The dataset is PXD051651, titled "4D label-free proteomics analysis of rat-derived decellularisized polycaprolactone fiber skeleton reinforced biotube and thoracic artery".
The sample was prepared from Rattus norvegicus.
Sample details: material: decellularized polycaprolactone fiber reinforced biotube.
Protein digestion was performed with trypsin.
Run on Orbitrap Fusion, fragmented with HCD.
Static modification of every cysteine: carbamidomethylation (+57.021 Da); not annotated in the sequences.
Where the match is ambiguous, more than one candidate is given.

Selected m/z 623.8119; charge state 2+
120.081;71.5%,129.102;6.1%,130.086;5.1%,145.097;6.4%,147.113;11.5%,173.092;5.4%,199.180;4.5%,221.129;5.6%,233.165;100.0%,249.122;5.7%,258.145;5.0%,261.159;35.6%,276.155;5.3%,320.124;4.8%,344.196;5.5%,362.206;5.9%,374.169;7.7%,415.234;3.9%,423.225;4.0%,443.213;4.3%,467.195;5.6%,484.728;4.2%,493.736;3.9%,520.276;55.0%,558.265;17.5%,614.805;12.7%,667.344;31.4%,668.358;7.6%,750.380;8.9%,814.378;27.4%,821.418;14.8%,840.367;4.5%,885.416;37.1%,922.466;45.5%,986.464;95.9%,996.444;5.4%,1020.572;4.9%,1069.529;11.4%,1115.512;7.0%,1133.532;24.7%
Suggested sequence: IFTAM(ox)FPFEK
Posterior probability: 99%
Calculated monoisotopic mass: 1245.6104 Da
Matched intensity: 96%
Backbone bonds with an ion: 9 of 9
Species: Rattus norvegicus
Observed mass: 1245.609 Da
Order not shown by the fragments: none
Peak assignments: 147.11 y1 +K | 276.16 y2 +E | 423.23 y3 +F | 520.28 y4 +P | 667.34 y5 +F | 814.38 y6 +M(ox) | 885.42 y7 +A | 443.21 y7++ | 986.46 y8 +T | 493.74 y8++ | 1133.53 y9 +F | 261.16 b2 +IF | 362.21 b3 +T | 129.10 y1-H2O | 130.09 y1-NH3 | 258.15 y2-H2O | 750.38 y6-CH4SO | 821.42 y7-CH4SO | 922.47 y8-CH4SO | 484.73 y8-H2O++ | 1069.53 y9-CH4SO | 1115.51 y9-H2O | 558.27 y9-H2O++ | 344.20 b3-H2O | 415.23 b4-H2O | 233.17 a2 | 614.81 precursor-H2O++ | 145.10 TA-CO internal | 173.09 TA internal | 221.13 FT-CO internal | 249.12 FT internal | 374.17 PFE internal | 467.20 FTAM(ox) internal | 120.08 imm(F)